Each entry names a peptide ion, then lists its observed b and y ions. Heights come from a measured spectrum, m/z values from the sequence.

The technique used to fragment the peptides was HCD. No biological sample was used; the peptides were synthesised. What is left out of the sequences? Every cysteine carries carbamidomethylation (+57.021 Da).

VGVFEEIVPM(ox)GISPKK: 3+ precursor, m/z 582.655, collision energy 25
437.25=1.000 [y8^2]
745.90=0.710 [y13^2]
873.47=0.680 [b8]
823.94=0.590 [y15^2]
774.40=0.360 [b7]
672.37=0.290 [y12^2]
795.43=0.220 [y14^2]
256.17=0.140 [b3]
607.84=0.130 [y11^2]
661.32=0.100 [b6]
157.10=0.090 [b2]
486.78=0.090 [y9^2]
543.32=0.060 [y10^2]
629.40=0.060 [y6]
972.55=0.060 [y9]
459.29=0.050 [y4]
776.43=0.040 [y7]
147.11=0.030 [y1]
372.26=0.030 [y3]
403.23=0.030 [b4]
532.28=0.030 [b5]
1085.64=0.020 [y10]
1214.68=0.010 [y11]

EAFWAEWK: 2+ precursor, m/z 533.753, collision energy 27
533.27=1.000 [y4]
719.35=0.560 [y5]
333.19=0.360 [y2]
866.42=0.270 [y6]
433.71=0.220 [y6^2]
201.09=0.190 [b2]
462.23=0.160 [y3]
360.18=0.110 [y5^2]
147.11=0.090 [y1]
348.16=0.040 [b3]
937.46=0.030 [y7]

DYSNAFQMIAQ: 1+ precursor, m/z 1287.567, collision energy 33
551.21=1.000 [b5]
698.28=0.310 [b6]
957.38=0.240 [b8]
826.34=0.220 [b7]
218.11=0.180 [y2]
279.10=0.170 [b2]
147.08=0.120 [y1]
480.17=0.100 [b4]
366.13=0.090 [b3]
331.20=0.060 [y3]
1070.46=0.030 [b9]
462.24=0.020 [y4]

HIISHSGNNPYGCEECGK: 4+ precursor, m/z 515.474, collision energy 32
480.74=1.000 [b9^2]
839.30=0.300 [y7]
423.71=0.100 [b8^2]
364.16=0.080 [y3]
251.15=0.060 [b2]
529.26=0.060 [b10^2]
622.25=0.060 [y5]
493.21=0.050 [y4]
782.28=0.050 [y6]
204.13=0.020 [y2]
391.64=0.020 [y6^2]
550.21=0.020 [y9^2]
1002.37=0.020 [y8]
147.11=0.010 [y1]
960.46=0.010 [b9]

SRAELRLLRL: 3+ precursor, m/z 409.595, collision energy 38
335.74=1.000 [y5^2]
444.22=0.830 [b4]
401.29=0.490 [y3]
357.21=0.330 [b6^2]
392.28=0.330 [y6^2]
514.37=0.330 [y4]
492.32=0.250 [y8^2]
288.20=0.230 [y2]
244.14=0.150 [b2]
315.18=0.150 [b3]
557.30=0.130 [b5]
456.80=0.110 [y7^2]
470.29=0.110 [b8^2]
413.75=0.090 [b7^2]
132.10=0.060 [y1]
158.09=0.020 [b3^2]

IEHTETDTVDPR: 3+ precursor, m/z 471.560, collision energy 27
272.17=1.000 [y2]
387.20=0.090 [y3]
826.36=0.090 [b7]
587.31=0.080 [y5]
486.27=0.070 [y4]
927.41=0.070 [b8]
464.21=0.060 [b8^2]
413.68=0.050 [b7^2]
610.28=0.050 [b5]
175.12=0.030 [y1]
380.19=0.030 [b3]
702.34=0.030 [y6]
711.33=0.030 [b6]
243.13=0.020 [b2]
243.64=0.020 [y4^2]
294.16=0.020 [y5^2]
356.17=0.020 [b6^2]
481.24=0.020 [b4]
305.65=0.010 [b5^2]

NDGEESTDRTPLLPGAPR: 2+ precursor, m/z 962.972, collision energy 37
848.44=1.000 [y16^2]
497.28=0.790 [y5]
539.33=0.680 [y10^2]
820.50=0.480 [y8]
175.12=0.270 [y1]
690.88=0.240 [y13^2]
921.55=0.210 [y9]
230.08=0.190 [b2]
272.17=0.190 [y2]
755.40=0.170 [y14^2]
610.37=0.150 [y6]
1428.66=0.150 [b13]
416.14=0.090 [b4]
287.10=0.070 [b3]
400.23=0.070 [y4]
1004.39=0.070 [b9]
1315.58=0.070 [b12]
596.84=0.060 [y11^2]
1582.73=0.050 [b15]
1653.77=0.050 [b16]
343.21=0.040 [y3]
545.18=0.040 [b5]
1105.44=0.040 [b10]
647.37=0.030 [y12^2]

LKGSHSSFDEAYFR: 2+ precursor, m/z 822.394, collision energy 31
1121.49=1.000 [y9]
701.80=0.750 [y12^2]
765.85=0.660 [y13^2]
1034.46=0.490 [y8]
685.33=0.460 [y5]
1402.60=0.450 [y12]
629.78=0.370 [y10^2]
1258.55=0.330 [y10]
523.30=0.260 [b5]
556.29=0.250 [y4]
947.43=0.230 [y7]
175.12=0.170 [y1]
800.36=0.170 [y6]
959.46=0.140 [b9]
1345.58=0.130 [y11]
610.33=0.120 [b6]
673.29=0.120 [y11^2]
242.19=0.100 [b2]
485.25=0.080 [y3]
322.19=0.070 [y2]
386.24=0.060 [b4]
697.36=0.050 [b7]
1088.50=0.050 [b10]
1322.60=0.050 [b12]
299.21=0.040 [b3]
844.43=0.040 [b8]
1469.67=0.040 [b13]
580.27=0.030 [b11^2]
661.80=0.020 [b12^2]
735.34=0.020 [b13^2]

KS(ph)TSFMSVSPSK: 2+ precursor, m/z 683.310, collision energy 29
331.20=1.000 [y3]
418.23=0.702 [y4]
1070.52=0.448 [y10]
604.33=0.358 [y6]
969.47=0.284 [y9]
735.37=0.269 [y7]
147.11=0.224 [y1]
1237.52=0.194 [y11]
882.44=0.179 [y8]
296.10=0.149 [b2]
234.14=0.134 [y2]
517.30=0.119 [y5]
1035.42=0.090 [b9]
948.39=0.075 [b8]
1219.51=0.060 [b11]
518.21=0.045 [b9^2]
762.29=0.045 [b6]

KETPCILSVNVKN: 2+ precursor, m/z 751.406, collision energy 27
261.16=1.000 [y2]
1143.62=0.872 [y10]
1241.66=0.851 [b11]
359.19=0.724 [b3]
1142.59=0.532 [b10]
842.44=0.489 [b7]
729.36=0.425 [b6]
660.37=0.362 [y6]
1028.54=0.362 [b9]
773.45=0.298 [y7]
474.27=0.277 [y4]
1244.67=0.255 [y11]
622.84=0.234 [y11^2]
621.33=0.213 [b11^2]
572.31=0.192 [y10^2]
571.80=0.170 [b10^2]
258.14=0.149 [b2]
360.22=0.149 [y3]
685.38=0.149 [b12^2]
929.48=0.149 [b8]
133.06=0.106 [y1]
573.34=0.106 [y5]
456.25=0.064 [b4]
616.28=0.064 [b5]
1046.57=0.064 [y9]
421.73=0.043 [b7^2]
465.24=0.043 [b8^2]
514.78=0.043 [b9^2]